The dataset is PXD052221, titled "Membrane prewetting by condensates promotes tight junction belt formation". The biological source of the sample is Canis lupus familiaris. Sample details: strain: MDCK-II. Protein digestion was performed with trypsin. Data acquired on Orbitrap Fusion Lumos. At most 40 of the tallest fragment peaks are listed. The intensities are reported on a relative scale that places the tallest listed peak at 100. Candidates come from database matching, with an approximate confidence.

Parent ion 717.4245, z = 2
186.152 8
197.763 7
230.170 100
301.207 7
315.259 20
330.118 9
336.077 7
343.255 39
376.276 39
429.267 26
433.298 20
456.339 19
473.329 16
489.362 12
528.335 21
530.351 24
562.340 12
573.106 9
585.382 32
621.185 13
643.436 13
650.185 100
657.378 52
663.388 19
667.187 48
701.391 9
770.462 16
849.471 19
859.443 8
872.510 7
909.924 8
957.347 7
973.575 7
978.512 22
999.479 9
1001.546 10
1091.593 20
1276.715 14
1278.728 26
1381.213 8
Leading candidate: (tmt)-LLEWTEGK(tmt), probability 99%
Modified residues: a TMT 6/10/11-plex tag on the N-terminus and a TMT 6/10/11-plex tag on K8
Chemical formula: C61[13C]8H110N12[15N]2O18
Matched intensity: 44%
Bond coverage: 7 of 7
Neutral mass: 1432.834 Da
Peak annotations: intact tag 230.170; a1 315.259; b1 343.255; y1 376.276; y2 433.298; b2 456.339; y3 562.340; b3 585.382; y4 663.388; y5 849.471; b5 872.510; y6 978.512; b6 1001.546; y7 1091.593